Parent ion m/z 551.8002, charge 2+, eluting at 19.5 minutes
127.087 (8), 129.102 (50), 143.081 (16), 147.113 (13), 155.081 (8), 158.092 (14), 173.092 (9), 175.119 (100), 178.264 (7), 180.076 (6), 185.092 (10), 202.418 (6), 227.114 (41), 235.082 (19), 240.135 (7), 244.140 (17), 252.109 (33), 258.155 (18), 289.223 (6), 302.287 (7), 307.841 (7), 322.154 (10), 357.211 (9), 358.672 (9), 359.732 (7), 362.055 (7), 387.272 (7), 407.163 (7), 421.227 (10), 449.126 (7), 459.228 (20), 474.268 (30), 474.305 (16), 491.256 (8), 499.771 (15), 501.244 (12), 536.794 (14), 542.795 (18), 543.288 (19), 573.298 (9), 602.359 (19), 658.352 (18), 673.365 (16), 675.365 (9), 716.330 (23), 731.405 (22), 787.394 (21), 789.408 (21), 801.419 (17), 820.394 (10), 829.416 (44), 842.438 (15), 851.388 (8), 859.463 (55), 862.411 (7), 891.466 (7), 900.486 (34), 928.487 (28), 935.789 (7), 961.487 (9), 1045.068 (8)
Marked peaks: y1 +R 175.119, y3 +LV 387.272, y4 +S 474.305, y5 +Q 602.359, y6 +E 731.405, y7 +Q 859.463, b2 +SR 244.140, b4 +QE 501.244, b6 +QS 716.330, b6++ 358.672, b7 +L 829.416, b8 +V 928.487, y1-NH3 158.092, y7-NH3 842.438, y7-H2O++ 421.227, y8-NH3++ 499.771, b2-NH3 227.114, a7 801.419, a8 900.486, precursor-H2O++ 542.795, precursor-NH3++ 543.288
Top candidate: SRQEQSLVR
Reliability: 99%
Modified residues: none
Theoretical neutral mass: 1101.5891 Da
Matched intensity: 52%
Neutral mass: 1101.586 Da
Stretches of unproven order: S1-R2

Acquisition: Species of origin: Marchantia polymorpha. The peptides result from digestion with trypsin. Fragmentation was carried out by HCD, with Orbitrap Exploris 480 as the instrument.